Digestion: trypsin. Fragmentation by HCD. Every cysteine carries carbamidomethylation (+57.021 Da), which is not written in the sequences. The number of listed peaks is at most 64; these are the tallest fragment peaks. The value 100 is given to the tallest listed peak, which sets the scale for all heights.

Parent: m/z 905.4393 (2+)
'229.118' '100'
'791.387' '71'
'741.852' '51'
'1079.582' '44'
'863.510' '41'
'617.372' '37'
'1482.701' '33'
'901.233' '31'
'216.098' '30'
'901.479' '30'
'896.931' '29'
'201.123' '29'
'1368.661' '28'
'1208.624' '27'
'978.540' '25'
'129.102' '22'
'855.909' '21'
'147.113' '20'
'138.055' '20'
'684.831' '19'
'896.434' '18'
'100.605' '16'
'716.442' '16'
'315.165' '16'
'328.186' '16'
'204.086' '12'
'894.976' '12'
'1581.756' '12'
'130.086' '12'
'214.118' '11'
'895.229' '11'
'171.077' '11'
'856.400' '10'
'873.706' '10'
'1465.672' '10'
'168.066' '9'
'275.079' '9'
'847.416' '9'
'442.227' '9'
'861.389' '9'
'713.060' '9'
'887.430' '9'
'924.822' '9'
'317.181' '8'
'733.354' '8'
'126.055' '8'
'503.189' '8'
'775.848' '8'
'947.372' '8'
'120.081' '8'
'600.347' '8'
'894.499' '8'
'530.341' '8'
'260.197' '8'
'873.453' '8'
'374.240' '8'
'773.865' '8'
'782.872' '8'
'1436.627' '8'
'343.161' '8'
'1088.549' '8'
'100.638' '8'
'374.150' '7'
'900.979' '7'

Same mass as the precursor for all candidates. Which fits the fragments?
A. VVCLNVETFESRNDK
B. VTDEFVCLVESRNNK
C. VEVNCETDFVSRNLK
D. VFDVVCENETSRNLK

Candidate C, VEVNCETDFVSRNLK. b and y ion matches: 2 for A, 3 for B, 22 for C and 8 for D.

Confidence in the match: 99%
Peak identities: 120.081 immonium F | 129.102 y1-18 | 130.086 y1-17 | 147.113 y1 | 201.123 a2 | 214.118 internal-VN | 229.118 b2 | 260.197 y2 | 275.079 internal-NC | 328.186 b3 | 343.161 internal-EVN | 374.150 internal-VNC | 374.240 y3 | 442.227 b4 | 503.189 internal-EVNC | 530.341 y4 | 600.347 y5-17 | 617.372 y5 | 684.831 y11^2+ | 716.442 y6 | 741.852 y12^2+ | 775.848 b13^2+ | 782.872 y13-17^2+ | 791.387 y13^2+ | 855.909 y14^2+ | 863.510 y7 | 896.434 precursor-18^2+ | 896.931 precursor-17^2+ | 947.372 b8 | 978.540 y8 | 1079.582 y9 | 1208.624 y10 | 1368.661 y11 | 1465.672 y12-17 | 1482.701 y12 | 1581.756 y13